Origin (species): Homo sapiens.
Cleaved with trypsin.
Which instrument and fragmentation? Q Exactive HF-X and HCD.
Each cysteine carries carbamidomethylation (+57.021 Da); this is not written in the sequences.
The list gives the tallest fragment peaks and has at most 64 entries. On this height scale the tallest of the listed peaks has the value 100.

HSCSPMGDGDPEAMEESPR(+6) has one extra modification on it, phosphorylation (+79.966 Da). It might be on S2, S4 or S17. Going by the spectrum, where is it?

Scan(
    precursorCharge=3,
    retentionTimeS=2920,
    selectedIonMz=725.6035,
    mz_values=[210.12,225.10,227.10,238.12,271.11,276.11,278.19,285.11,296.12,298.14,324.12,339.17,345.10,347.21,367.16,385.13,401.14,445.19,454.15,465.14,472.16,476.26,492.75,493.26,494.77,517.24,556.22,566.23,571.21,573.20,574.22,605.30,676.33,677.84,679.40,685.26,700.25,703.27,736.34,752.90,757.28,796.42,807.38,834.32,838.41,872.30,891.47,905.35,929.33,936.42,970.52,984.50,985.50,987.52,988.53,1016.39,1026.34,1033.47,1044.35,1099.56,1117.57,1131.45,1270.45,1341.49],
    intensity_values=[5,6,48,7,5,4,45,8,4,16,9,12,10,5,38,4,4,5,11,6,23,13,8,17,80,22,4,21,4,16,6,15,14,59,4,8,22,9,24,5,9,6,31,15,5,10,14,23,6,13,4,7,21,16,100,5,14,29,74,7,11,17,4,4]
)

S17 fits b4 at 472.16, y7 at 905.35 and b10 at 1044.35; the alternative, S4, fails to. Supporting ion data: b4 at 472.16, y7 at 905.35 and b10 at 1044.35. Fit: S17, not S2. HSCSPMGDGDPEAMEES(ph)PR(+6), with S17 as the site.

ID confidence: 99%
Peak annotations:
  278.19 y2
  445.19 y3
  703.27 y5
  834.32 y6
  905.35 y7
  1131.45 y9
  566.23 y9^2+
  225.10 b2
  385.13 b3
  472.16 b4
  285.11 b5^2+
  700.25 b6
  757.28 b7
  872.30 b8
  929.33 b9
  1044.35 b10
  571.21 b11^2+
  1270.45 b12
  1341.49 b13
  347.21 y3-H3PO4
  476.26 y4-H3PO4
  556.22 y4-H2O
  605.30 y5-H3PO4
  685.26 y5-H2O
  736.34 y6-H3PO4
  807.38 y7-H3PO4
  936.42 y8-H3PO4
  1016.39 y8-H2O
  1033.47 y9-H3PO4
  517.24 y9-H3PO4^2+
  454.15 b4-H2O
  276.11 b5-H2O^2+
  1026.34 b10-H2O
  227.10 internal PE
  298.14 internal PEA
  345.10 internal GDGD
  573.20 internal PMGDGD